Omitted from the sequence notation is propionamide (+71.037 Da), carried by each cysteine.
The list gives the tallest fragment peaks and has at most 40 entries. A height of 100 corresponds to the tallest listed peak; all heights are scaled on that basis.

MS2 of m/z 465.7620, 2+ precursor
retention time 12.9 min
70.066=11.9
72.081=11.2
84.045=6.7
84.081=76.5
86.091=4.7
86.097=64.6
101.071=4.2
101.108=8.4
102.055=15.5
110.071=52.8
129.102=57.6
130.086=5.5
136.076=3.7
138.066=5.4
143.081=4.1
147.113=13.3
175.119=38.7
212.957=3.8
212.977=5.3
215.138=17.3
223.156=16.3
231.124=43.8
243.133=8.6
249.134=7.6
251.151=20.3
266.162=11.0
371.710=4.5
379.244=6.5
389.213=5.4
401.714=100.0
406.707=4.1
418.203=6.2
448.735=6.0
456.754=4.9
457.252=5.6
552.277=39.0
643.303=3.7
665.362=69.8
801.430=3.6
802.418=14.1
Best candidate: KHLYVDR
Reliability: very high, 99%
Next best: none
Monoisotopic mass: 929.5083 Da | Mass error: +1.2 ppm | Share of listed intensity explained: 70% | Cleavages seen: 5 of 6 | Source protein: Succinate--CoA ligase [ADP/GDP-forming] subunit alpha, mitochondrial (SUCLG1, Q58DR8) | Neutral mass: 929.509 Da | Stretches of unproven order: V5-D6
Labelled peaks: 72.081 V immonium, 84.081 K-NH3 immonium, 86.097 L/I immonium, 101.108 a(1), 110.071 H immonium, 136.076 Y immonium, 175.119 y(1), 223.156 internal-HL-CO, 249.134 b(2)-NH3, 251.151 internal-HL, 266.162 b(2), 379.244 b(3), 389.213 y(3), 401.714 y(6)++, 456.754 precursor-H2O++, 457.252 precursor-NH3++, 552.277 y(4), 665.362 y(5), 802.418 y(6)

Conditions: The sample comes from Bos taurus. Recorded for this sample: strain: German Holstein; material: kidney cortex and medulla; medium: total mixed ration, 15% crude protein. The peptides come from proteins digested with trypsin. Tandem mass spectra were obtained on Q Exactive HF.